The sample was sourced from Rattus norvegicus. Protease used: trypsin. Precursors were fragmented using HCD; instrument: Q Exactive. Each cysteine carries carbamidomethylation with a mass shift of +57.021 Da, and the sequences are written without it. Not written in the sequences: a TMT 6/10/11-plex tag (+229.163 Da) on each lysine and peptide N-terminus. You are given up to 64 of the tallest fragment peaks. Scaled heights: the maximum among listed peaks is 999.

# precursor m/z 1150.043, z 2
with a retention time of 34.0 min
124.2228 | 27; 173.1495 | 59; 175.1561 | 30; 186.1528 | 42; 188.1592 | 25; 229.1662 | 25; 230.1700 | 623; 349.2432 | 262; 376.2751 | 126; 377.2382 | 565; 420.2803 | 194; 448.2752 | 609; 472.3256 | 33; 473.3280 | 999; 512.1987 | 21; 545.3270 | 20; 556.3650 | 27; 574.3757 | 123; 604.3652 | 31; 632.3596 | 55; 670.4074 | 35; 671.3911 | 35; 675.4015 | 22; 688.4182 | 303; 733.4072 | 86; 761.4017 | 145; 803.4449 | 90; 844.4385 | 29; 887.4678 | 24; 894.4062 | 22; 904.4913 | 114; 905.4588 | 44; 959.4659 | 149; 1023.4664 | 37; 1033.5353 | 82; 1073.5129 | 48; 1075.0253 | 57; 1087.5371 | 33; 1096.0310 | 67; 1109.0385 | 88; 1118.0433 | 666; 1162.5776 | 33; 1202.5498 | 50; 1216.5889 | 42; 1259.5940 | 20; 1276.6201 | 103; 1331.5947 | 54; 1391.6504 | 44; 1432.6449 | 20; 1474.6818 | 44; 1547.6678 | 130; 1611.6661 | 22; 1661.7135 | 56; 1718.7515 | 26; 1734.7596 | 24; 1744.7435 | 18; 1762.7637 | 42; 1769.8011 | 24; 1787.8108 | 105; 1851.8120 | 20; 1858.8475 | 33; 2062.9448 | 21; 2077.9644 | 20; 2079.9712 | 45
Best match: FAPSEM(+15.99)DNEETDNTPK (secure, 99%)
Modified residues: oxidation on M6
Protein's organism: Rattus norvegicus
Measured neutral mass: 2298.071 Da
Residues whose order the peaks leave open: none
What each peak is:
y1: 376.2751
y2: 473.3280
y3: 574.3757
y4: 688.4182
y5: 803.4449
y6: 904.4913
y7: 1033.5353
y8: 1162.5776
y9: 1276.6201
y10: 1391.6504
y14: 1851.8120
b1: 377.2382
b2: 448.2752
b3: 545.3270
b4: 632.3596
b5: 761.4017
b7: 1023.4664
b12: 1611.6661
y3-H2O: 556.3650
y4-H2O: 670.4074
y4-NH3: 671.3911
y6-NH3: 887.4678
y9-NH3: 1259.5940
y11-CH4SO: 1474.6818
y14-CH4SO: 1787.8108
y15-CH4SO: 1858.8475
b6-CH4SO: 844.4385
b7-CH4SO: 959.4659
b8-CH4SO: 1073.5129
b9-CH4SO: 1202.5498
b10-CH4SO: 1331.5947
b11-CH4SO: 1432.6449
b12-CH4SO: 1547.6678
b13-CH4SO: 1661.7135
b14-CH4SO: 1762.7637
a1: 349.2432
a2: 420.2803
a4: 604.3652
a5: 733.4072
parent-CH4SO^2+: 1118.0433
intact tag: 230.1700